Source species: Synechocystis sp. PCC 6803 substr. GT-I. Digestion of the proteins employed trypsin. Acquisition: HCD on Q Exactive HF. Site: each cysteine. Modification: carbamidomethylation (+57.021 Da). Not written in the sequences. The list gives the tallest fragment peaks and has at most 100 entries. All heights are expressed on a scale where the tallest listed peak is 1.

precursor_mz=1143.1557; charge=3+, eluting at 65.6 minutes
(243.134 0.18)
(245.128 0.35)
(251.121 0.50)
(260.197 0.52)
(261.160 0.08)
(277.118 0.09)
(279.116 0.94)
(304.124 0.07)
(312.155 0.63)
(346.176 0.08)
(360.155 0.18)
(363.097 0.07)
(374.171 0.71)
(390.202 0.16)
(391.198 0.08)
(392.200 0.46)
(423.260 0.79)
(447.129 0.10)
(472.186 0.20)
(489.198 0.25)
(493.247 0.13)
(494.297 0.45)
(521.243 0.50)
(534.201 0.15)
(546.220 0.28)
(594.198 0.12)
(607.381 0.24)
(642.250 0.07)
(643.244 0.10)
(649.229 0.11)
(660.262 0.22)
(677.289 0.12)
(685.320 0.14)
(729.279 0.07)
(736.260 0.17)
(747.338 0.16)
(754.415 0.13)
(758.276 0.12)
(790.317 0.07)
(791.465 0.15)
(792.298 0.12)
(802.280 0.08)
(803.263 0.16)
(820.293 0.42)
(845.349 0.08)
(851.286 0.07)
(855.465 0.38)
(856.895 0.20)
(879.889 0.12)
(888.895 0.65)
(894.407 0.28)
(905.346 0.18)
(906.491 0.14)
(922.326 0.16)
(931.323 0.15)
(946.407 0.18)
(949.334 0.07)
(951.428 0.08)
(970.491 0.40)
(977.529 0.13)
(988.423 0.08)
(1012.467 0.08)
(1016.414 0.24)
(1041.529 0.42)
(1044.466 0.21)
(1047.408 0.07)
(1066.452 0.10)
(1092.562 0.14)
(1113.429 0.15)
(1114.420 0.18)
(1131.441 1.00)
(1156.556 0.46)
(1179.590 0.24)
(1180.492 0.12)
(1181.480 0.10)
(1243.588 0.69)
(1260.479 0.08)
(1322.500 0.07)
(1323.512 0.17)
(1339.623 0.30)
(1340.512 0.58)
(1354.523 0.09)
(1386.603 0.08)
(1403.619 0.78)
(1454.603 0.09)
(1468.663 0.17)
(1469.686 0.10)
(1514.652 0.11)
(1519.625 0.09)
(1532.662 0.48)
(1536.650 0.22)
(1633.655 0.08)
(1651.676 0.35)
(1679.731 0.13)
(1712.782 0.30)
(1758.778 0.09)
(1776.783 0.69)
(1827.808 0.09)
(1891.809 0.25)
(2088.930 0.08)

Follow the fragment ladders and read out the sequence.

Precursor m/z = 1143.1557, charge = 3+, neutral mass = 3426.445 Da.

Start at 19.018 (water plus a proton) and follow the y series from the C-terminus:
y2 260.197: +241.179 = maybe K + L/I; order not shown
y3 423.260: +163.063 = Y
y4 494.297: +71.037 = A
y5 607.381: +113.084 = L/I
y6 754.415: +147.034 = M(+15.99)
y7 855.465: +101.050 = T
y8 970.491: +115.026 = D
y9 1041.529: +71.038 = A
y10 1156.556: +115.027 = D
y11 1243.588: +87.032 = S
y12 1403.619: +160.031 = C(+57.02)
y13 1532.662: +129.043 = E
y14 1679.731: +147.069 = F
y15 1776.783: +97.052 = P
y16 1891.809: +115.026 = D
What is left from the last y ion to MH+: 1535.64 = a gap that this step does not resolve

Stepping through the b ions from the N-terminus, beginning from a proton (1.007):
b2 279.116: +278.109 = maybe D + Y, or F + M; order not shown
b3 392.200: +113.084 = L/I
b4 521.243: +129.043 = E
b6 747.338: +226.095 = maybe E + P; order not shown
b7 894.407: +147.069 = F
b8 951.428: +57.021 = G
b9 1066.452: +115.024 = D
b10 1180.492: +114.040 = N
b 1536.650: +356.158 = a gap that this step does not resolve
b 1651.676: +115.026 = D

Reading, N- to C-terminus: [gap 278.109]LE[gap 226.095]FGDN[gap 356.158]DPFECSDADTM[+15.9949]LAY[gap 241.179] (unresolved stretches are given as masses). Each L may be isoleucine.

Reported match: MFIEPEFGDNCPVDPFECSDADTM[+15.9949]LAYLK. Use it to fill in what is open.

Gap 278.109 -> MF (278.109)
Gap 226.095 -> PE (226.095)
Gap 356.158 -> C[+57.0215]PV (356.152)
Gap 241.179 -> LK (241.179)
Whole peptide: calculated 3426.444 Da, measured 3426.445.

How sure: high
Ion assignments: int(IE) = 243.13 | int(PF) = 245.13 | a2 = 251.12 | y2 = 260.20 | int(FI) = 261.16 | int(EF) = 277.12 | b2 = 279.12 | int(PVD) = 312.16 | int(DPF) = 360.16 | int(CSD) = 363.10 | int(PEF) = 374.17 | int(FIE) = 390.20 | b3 = 392.20 | y3 = 423.26 | int(GDNC) = 447.13 | int(CPVD) = 472.19 | int(DPFE) = 489.20 | a4 = 493.25 | y4 = 494.30 | b4 = 521.24 | int(PFEC) = 534.20 | int(PEFGD) = 546.22 | y5 = 607.38 | int(PEFGDN) = 660.26 | int(PVDPFE) = 685.32 | int(PFECSD) = 736.26 | b6 = 747.34 | y6 = 754.42 | y7-CH4SO = 791.47 | y7 = 855.47 | y15-CH4SO++ = 856.90 | y15-H2O++ = 879.89 | y15++ = 888.90 | b7 = 894.41 | y8-CH4SO = 906.49 | y16++ = 946.41 | b8 = 951.43 | y8 = 970.49 | y9-CH4SO = 977.53 | y18-CH4SO++ = 1012.47 | y9 = 1041.53 | y18++ = 1044.47 | b9 = 1066.45 | y10-CH4SO = 1092.56 | y10 = 1156.56 | y11-CH4SO = 1179.59 | b10 = 1180.49 | y11 = 1243.59 | b11-NH3 = 1323.51 | y12-CH4SO = 1339.62 | y12-NH3 = 1386.60 | y12 = 1403.62 | y13-CH4SO = 1468.66 | y13-H2O = 1514.65 | b13-NH3 = 1519.63 | y13 = 1532.66 | b13 = 1536.65 | b14-H2O = 1633.66 | b14 = 1651.68 | y14 = 1679.73 | y15-CH4SO = 1712.78 | y15-H2O = 1758.78 | y15 = 1776.78 | y16-CH4SO = 1827.81 | y16 = 1891.81